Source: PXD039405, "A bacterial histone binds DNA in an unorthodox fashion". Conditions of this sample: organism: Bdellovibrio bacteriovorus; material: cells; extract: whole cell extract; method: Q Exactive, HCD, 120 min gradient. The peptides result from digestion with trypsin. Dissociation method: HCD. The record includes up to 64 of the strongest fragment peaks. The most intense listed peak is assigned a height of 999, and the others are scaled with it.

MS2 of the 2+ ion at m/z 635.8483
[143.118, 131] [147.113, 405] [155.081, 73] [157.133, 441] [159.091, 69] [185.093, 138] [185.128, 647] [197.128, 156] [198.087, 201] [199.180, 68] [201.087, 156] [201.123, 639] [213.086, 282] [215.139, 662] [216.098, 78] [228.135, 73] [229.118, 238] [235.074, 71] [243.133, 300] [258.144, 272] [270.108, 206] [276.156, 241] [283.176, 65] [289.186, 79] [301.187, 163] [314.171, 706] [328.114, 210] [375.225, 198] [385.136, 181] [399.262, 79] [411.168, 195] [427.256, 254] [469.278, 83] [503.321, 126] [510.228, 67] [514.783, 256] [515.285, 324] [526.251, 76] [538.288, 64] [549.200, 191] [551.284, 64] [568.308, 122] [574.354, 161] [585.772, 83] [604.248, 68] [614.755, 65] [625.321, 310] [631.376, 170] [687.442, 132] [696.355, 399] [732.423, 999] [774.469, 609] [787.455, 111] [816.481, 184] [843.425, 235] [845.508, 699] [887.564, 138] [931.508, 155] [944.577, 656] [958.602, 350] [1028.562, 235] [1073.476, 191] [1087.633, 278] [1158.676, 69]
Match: EIPDSINIEIK [more likely than not, 80%]; EIPDSINIIEK [less likely, 10%]
Precursor neutral mass: 1269.682 Da
Identified fragments (top candidate):
y1 +K 147.113
y7 816.481
y8 +D 931.508
y9 +P 1028.562
y9++ 514.783
b2 +EI 243.133
a2 215.139
y9++ M+1 515.285